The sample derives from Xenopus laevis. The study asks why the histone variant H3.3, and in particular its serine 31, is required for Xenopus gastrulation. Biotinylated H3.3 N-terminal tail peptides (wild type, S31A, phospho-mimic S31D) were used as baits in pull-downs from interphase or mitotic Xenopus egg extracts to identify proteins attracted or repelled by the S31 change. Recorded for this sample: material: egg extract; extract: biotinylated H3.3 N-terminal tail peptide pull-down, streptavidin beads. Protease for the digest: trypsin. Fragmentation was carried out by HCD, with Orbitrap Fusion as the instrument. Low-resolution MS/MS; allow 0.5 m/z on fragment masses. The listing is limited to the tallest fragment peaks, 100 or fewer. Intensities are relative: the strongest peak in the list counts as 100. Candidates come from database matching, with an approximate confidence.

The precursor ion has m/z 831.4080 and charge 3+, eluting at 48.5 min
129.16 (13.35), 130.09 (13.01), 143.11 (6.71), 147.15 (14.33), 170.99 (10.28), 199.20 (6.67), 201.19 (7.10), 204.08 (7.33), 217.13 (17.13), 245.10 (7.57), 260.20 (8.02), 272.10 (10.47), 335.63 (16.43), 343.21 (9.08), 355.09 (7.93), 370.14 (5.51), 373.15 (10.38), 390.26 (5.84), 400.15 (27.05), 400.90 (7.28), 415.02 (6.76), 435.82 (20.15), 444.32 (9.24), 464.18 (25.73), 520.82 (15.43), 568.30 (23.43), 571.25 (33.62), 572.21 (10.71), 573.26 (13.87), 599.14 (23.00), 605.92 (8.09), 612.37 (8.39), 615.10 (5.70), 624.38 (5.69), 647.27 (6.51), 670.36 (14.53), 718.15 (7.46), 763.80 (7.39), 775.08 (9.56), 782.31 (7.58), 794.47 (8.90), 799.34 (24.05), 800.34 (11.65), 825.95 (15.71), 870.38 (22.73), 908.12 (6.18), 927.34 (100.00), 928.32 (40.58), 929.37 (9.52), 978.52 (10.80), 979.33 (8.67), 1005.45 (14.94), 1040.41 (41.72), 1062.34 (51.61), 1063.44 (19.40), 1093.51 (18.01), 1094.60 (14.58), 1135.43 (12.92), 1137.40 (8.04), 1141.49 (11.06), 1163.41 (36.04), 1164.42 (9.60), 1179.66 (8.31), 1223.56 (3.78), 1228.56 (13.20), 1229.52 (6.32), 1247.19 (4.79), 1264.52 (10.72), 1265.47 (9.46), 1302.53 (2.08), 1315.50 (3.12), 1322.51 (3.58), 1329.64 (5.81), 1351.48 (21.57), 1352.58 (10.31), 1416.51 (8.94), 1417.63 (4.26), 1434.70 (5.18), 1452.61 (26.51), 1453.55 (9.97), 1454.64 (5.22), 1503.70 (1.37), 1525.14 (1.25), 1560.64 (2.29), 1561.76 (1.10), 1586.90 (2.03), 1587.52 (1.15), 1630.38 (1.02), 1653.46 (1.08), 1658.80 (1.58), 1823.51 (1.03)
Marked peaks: 147.15 [y1] | 260.20 [y2] | 335.63 [b8²⁺] | 355.09 [y3-H2O] | 370.14 [b4] | 373.15 [y3] | 400.15 [b9²⁺] | 435.82 [b10²⁺] | 444.32 [y4] | 464.18 [b11²⁺] | 520.82 [b12²⁺] | 571.25 [b13²⁺] | 573.26 [y5] | 599.14 [b7] | 605.92 [b14-H2O²⁺] | 670.36 [b8] | 782.31 [b9-NH3] | 799.34 [b9] | 800.34 [b9 M+1] | 870.38 [b10] | 927.34 [b11] | 928.32 [b11 M+1] | 1005.45 [y9] | 1040.41 [b12] | 1062.34 [y10] | 1063.44 [y10 M+1] | 1141.49 [b13] | 1163.41 [y11] | 1164.42 [y11 M+1] | 1228.56 [b14] | 1229.52 [b14 M+1] | 1264.52 [y12] | 1265.47 [y12 M+1] | 1329.64 [b15] | 1351.48 [y13] | 1352.58 [y13 M+1] | 1452.61 [y14] | 1453.55 [y14 M+1]
Rank 1: RAAAASAAEAGITSTTGDDSDEALLK
Confidence: 99%
Could also be: n/a
Formula: C101H170N30O43
Bond coverage: 17 of 25
From protein: 26S proteasome non-ATPase regulatory subunit 4 (psmd4.L, A0A1L8FDD6)
Order taken from the database: R1-A4, A5-A7, D18-D21